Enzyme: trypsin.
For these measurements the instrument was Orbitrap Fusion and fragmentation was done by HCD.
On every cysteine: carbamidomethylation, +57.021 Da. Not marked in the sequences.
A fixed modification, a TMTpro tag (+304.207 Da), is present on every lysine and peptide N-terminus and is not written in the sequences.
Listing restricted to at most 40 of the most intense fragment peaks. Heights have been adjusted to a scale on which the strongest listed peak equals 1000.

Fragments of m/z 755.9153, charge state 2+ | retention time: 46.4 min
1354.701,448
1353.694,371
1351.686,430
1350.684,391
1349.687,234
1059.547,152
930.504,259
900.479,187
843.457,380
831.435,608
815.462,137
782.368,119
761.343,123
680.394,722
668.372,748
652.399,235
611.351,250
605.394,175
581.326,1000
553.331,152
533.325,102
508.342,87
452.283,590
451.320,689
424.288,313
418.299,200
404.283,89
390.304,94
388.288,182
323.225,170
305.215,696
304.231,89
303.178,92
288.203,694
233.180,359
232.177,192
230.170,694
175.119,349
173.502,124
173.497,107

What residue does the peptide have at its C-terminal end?
Residue: lysine (K).

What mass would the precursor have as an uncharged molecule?
From (m/z − 1.00728) × 2 we get 1509.816 Da.

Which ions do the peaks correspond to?
y1: 451.320
y2: 611.351
y3: 668.372
y4: 831.435
y5: 930.504
y6: 1059.547
b1: 452.283
b2: 581.326
b3: 680.394
b4: 843.457
b5: 900.479
a1: 424.288
a2: 553.331
a3: 652.399
a4: 815.462
cleaved tag: 305.215

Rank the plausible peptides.
FEVYGCK
Confidence: confident, 99%
Not ruled out: none close

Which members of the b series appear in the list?
b1, b2, b3, b4 and b5.

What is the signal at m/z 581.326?
Ion b2 is the peak at m/z 581.326: the first 2 residues (FE), charge 1+.

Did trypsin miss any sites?
No, none.

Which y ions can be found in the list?
y1, y2, y3, y4, y5 and y6.